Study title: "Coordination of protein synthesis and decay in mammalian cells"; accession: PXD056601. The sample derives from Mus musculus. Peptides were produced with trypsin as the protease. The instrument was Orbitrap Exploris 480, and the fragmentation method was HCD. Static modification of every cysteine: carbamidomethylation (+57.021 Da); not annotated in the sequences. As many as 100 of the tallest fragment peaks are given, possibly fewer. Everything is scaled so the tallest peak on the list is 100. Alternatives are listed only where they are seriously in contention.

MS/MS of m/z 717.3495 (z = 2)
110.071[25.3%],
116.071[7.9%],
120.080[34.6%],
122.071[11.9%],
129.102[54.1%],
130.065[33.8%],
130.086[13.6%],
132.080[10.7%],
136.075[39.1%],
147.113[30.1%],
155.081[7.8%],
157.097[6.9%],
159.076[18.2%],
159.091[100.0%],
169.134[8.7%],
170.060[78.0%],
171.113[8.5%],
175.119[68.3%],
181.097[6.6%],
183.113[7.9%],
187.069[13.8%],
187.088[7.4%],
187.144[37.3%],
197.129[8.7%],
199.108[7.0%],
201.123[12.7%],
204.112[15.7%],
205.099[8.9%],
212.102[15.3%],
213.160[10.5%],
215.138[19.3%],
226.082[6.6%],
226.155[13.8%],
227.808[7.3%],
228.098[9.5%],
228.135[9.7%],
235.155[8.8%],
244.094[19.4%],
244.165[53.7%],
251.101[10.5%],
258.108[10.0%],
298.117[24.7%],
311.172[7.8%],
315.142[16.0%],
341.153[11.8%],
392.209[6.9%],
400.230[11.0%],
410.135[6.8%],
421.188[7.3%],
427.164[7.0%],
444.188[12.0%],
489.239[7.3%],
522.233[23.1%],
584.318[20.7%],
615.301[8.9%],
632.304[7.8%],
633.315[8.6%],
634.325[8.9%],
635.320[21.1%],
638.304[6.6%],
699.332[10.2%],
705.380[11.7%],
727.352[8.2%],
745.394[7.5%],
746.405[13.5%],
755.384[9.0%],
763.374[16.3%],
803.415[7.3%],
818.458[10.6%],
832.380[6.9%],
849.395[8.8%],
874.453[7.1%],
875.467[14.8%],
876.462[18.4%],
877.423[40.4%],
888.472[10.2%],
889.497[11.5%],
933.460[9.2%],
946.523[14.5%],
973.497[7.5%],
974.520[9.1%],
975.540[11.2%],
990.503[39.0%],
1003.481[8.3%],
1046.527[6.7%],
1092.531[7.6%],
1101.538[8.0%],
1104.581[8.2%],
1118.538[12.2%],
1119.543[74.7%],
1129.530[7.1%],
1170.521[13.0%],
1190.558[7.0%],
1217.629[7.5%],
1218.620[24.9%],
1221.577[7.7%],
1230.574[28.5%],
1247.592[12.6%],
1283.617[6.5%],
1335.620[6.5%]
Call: WQELNQLTMDR - fairly confident
Formula: C61H96N18O20S
Mass error: +5.3 ppm
Share of listed intensity explained: 31%
Protein: Dystonin (Dst, Q91ZU6)
Observed mass: 1432.684 Da
Stretches of unproven order: M9-D10
Annotated peaks:
mz,ion
159.091,immonium W
175.119,y(1)
298.117,b(2)-NH3
315.142,b(2)
421.188,y(3)
427.164,b(3)-NH3
444.188,b(3)
522.233,y(4)
615.301,y(10)-H2O++
635.320,y(5)
763.374,y(6)
877.423,y(7)
990.503,y(8)
1101.538,y(9)-H2O
1119.543,y(9)
1230.574,y(10)-NH3
1247.592,y(10)